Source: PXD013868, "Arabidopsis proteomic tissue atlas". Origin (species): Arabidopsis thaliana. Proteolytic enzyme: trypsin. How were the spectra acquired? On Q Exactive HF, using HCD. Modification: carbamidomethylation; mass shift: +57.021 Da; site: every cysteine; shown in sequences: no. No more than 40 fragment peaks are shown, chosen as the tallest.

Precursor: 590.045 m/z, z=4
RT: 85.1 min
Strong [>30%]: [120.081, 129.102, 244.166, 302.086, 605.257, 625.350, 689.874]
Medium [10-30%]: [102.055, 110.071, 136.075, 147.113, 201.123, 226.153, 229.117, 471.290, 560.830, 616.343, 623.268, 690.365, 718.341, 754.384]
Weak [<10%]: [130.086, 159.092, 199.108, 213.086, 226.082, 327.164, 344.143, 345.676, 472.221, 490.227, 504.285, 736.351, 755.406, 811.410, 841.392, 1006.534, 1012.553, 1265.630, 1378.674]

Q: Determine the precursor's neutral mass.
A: Take the m/z, subtract 1.00728, multiply what remains by 4, and you get 2356.151 Da.

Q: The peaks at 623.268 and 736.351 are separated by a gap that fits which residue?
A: Gap: 113.083 | Match: leucine or isoleucine (L/I) | Residue mass: 113.084

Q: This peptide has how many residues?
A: It has 19 residues.

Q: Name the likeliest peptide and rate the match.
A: ESKYDINEEELRPYFSLPK
Est. probability: 0.99

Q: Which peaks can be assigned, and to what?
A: 102.055 a1, 120.081 immonium F, 129.102 y1-H2O, 130.086 y1-NH3, 136.075 immonium Y, 147.113 y1, 201.123 internal SL, 226.153 y2-H2O, 229.117 internal DI, 244.166 y2, 327.164 b3-H2O, 490.227 b8++, 504.285 y8++, 560.830 y9++, 605.257 b5-H2O, 616.343 y10-H2O++, 623.268 b5, 625.350 y10++, 689.874 y11++, 718.341 b6-H2O, 736.351 b6, 754.384 y12++, 811.410 y13++

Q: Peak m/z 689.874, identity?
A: That peak, m/z 689.874, is y11++: the last 11 residues (EELRPYFSLPK), charge 2+.

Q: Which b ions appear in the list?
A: b5, b6 and b8.